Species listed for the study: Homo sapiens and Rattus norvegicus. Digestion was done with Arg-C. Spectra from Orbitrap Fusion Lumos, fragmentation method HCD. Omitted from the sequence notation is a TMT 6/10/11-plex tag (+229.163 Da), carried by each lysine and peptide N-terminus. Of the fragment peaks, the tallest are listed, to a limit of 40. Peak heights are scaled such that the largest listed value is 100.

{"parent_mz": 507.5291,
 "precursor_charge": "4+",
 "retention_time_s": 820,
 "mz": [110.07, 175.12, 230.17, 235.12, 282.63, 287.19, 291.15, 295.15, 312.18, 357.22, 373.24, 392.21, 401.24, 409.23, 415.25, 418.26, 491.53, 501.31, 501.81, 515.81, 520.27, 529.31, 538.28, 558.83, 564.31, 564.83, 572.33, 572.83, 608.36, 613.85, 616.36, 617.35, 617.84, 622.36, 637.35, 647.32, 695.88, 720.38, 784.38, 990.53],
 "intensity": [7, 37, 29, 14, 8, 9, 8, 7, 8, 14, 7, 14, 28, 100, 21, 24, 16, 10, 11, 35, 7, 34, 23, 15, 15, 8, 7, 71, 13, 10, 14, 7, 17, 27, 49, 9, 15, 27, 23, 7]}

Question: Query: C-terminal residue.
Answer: Arginine (R)

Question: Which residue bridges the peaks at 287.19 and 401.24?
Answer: The gap amounts to 114.05; the matching residue is asparagine (N) at residue mass 114.04.

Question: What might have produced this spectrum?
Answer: {"GNQSGKNVM[+15.9949]VEPHR": 0.99}

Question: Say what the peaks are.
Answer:
y3	409.23
b7 2+	572.83
y5	637.35
y1	175.12
b6 2+	515.81
intact tag	230.17
b2	401.24
y6-CH4SO	720.38
b8 2+	622.36
y4	538.28
y6	784.38
p-CH4SO 4+	491.53
b9 2+	695.88
b7-NH3 2+	564.31
int SGKN	616.36
y3-NH3	392.21
int PH	235.12
b8-NH3 2+	613.85
b1	287.19
y2	312.18
H immonium	110.07
y7 3+	295.15
a2	373.24
y4-H2O	520.27